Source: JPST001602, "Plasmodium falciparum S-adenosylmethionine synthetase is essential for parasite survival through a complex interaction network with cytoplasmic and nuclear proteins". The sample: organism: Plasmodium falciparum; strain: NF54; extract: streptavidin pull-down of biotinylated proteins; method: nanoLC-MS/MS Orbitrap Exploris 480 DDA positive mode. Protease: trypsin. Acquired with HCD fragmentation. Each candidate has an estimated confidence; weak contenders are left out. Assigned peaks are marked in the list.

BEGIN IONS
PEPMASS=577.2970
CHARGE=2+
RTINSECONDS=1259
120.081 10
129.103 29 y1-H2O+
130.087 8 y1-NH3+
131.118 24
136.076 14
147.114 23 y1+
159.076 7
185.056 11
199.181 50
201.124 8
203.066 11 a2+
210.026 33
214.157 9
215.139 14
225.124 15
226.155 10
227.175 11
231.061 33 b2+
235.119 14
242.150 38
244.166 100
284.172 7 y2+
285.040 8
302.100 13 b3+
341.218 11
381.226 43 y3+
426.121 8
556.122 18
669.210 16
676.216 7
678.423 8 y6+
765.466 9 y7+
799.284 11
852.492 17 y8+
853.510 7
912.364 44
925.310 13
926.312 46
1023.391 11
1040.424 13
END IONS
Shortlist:
1. DDASSALLPHK: 99%
Modified residues: none
Precursor error: +1.7 ppm
Explained intensity: 26%
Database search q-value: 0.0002
Neutral mass: 1152.579 Da
Termini: one end was not made by the enzyme
Residues the ladder does not order: A6-L8